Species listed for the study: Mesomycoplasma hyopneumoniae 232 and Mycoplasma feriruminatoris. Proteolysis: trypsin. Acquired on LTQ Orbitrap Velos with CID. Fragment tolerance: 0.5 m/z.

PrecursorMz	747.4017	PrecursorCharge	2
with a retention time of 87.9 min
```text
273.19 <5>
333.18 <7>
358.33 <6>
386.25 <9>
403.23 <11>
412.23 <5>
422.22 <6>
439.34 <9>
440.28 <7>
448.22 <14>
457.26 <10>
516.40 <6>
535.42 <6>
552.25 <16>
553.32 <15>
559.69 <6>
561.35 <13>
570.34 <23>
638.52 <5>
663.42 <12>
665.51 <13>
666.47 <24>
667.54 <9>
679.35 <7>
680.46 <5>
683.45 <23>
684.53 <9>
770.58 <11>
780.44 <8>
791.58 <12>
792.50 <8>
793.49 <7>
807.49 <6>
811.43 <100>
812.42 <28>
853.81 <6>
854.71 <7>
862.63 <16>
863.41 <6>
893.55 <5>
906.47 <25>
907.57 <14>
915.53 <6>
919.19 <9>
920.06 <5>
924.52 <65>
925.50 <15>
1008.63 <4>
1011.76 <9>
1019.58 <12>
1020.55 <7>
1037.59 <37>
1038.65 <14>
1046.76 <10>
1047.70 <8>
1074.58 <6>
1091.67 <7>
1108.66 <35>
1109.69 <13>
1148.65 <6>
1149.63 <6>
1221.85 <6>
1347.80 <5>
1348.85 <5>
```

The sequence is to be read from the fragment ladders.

Converting the precursor at m/z 747.4017 (2+) to neutral mass gives 1492.789 Da.

y ladder, read from the C-terminal end, beginning with water plus a proton (19.018):
y ion 333.18: +314.16 = maybe K/Q + W; order not shown
y ion 448.22: +115.04 = D
y ion 561.35: +113.13 = L/I
y ion 811.43: +250.08 = maybe H + L/I, or S + Y; order not shown
y ion 924.52: +113.09 = L/I
y ion 1037.59: +113.07 = L/I
y ion 1108.66: +71.07 = A
y ion 1221.85: +113.19 = L/I
From the last y ion to the intact peptide (MH+): 271.95 = an unassigned stretch

b-ion series, N-terminus onward, starting at 1.007 (a proton):
b ion 273.19: +272.18 = an unassigned stretch
b ion 386.25: +113.06 = L/I
b ion 457.26: +71.01 = A
b ion 570.34: +113.08 = L/I
b ion 683.45: +113.11 = L/I
b ion 770.58: +87.13 = S
b ion 1046.76: +276.18 = maybe E + F, or E + M(+15.99), or L/I + Y; order not shown
b ion 1347.80: +301.04 = maybe D + W; order not shown
From the last b ion to the whole peptide (MH+, less water): 127.99 = K/Q

The complement of y 561.35 lies 162.87 from b 770.58: Y
The complement of y 333.18 lies 186.18 from b 1347.80: maybe W, or A + D, or E + G, or S + V; order not shown

These steps get as far as <272.18>LALLSYLD<186.18>(K/Q), leaving the gaps open. L stands for leucine or isoleucine, which have the same mass.

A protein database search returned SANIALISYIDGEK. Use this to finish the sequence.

272.18 Da is SAN, whose residues add up to 272.112.
186.18 Da is GE, whose residues add up to 186.064.
Calculated mass 1492.777 Da; observed 1492.789 Da.

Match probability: 90%
Explained peaks: 273.19 b3, 333.18 y3, 358.33 a4, 386.25 b4, 439.34 b5-H2O, 448.22 y4, 457.26 b5, 552.25 b6-H2O, 561.35 y5, 570.34 b6, 665.51 b7-H2O, 666.47 b7-NH3, 667.54 b7-NH3 iso1, 683.45 b7, 684.53 b7 iso1, 770.58 b8, 811.43 y7, 812.42 y7 iso1, 906.47 y8-H2O, 907.57 y8-H2O iso1, 915.53 b9-H2O, 924.52 y8, 925.50 y8 iso1, 1019.58 y9-H2O, 1037.59 y9, 1038.65 y9 iso1, 1046.76 b10, 1091.67 y10-NH3, 1108.66 y10, 1109.69 y10 iso1, 1221.85 y11, 1347.80 b13, 1348.85 b13 iso1